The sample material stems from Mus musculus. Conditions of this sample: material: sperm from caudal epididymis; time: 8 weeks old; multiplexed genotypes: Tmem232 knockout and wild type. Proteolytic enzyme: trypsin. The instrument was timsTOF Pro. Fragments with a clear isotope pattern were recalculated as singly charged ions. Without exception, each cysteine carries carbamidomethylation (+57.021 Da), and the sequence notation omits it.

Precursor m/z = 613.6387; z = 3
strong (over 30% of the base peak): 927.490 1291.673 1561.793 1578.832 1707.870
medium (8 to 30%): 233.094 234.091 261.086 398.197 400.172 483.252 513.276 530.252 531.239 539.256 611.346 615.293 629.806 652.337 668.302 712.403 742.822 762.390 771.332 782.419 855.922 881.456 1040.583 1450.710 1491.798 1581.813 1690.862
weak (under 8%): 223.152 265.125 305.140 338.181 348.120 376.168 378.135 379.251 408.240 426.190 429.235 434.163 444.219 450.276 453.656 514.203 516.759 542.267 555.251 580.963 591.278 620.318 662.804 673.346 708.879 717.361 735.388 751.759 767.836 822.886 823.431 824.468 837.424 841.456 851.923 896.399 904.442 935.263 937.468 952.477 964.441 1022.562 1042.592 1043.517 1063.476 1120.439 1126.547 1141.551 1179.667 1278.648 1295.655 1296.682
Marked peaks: 611.346: y5; 712.403: y6 +T; 927.490: y8 +SQ; 1040.583: y9 +I; 1291.673: y11 +NH; 1491.798: y13 +SI; 1578.832: y14 +S; 1707.870: y15 +E; 261.086: b2 +ME; 348.120: b3 +S; 400.172: b7^2; 823.431: y7-NH3; 1022.562: y9-H2O; 1561.793: y14-NH3; 1690.862: y15-NH3; 555.251: b10-H2O^2; 233.094: a2; 338.181: internal HIS; 429.235: internal TVDI
Interpretation: MESSINHISQTVDIHK
Estimated probability: 99%
Modifications: none | Formula: C77H127N23O27S | Cleavages seen: 8 of 15 | Residues whose order the peaks leave open: S4-I5, N6-H7, S9-Q10, V12-K16